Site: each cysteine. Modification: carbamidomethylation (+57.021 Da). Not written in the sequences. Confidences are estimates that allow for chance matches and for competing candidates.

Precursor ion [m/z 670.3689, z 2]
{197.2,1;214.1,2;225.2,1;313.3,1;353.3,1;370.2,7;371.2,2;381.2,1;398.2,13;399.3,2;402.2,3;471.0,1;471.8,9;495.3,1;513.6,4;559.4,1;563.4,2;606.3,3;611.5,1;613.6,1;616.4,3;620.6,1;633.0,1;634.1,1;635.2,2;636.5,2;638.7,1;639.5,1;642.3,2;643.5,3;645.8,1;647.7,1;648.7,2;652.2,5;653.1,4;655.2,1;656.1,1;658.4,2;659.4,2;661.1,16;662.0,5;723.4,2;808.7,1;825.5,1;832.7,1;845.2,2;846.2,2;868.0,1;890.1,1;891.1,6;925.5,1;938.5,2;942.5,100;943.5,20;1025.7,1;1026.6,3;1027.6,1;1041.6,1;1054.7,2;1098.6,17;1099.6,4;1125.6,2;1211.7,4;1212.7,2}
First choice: KIGVPGEQELGGR 50%; or KLGVPGEQELGGR 50%
What each peak is (first sequence):
942.5,y9
943.5,y9 13C
1098.6,y11
661.1,prec-H2O++
398.2,b4
471.8,y9++
370.2,a4
1211.7,y12
1099.6,y11 13C
402.2,y4
606.3,y12++
642.3,y6-NH3
938.5,b9
399.3,b4 13C
1212.7,y12 13C

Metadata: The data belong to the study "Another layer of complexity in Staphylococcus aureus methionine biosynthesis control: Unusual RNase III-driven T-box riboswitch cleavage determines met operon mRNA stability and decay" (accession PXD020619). Taxon: Staphylococcus aureus subsp. aureus str. Newman. Digest: trypsin. Precursor fragmentation: CID. Fragments were measured at unit resolution, so match them within 0.5 m/z.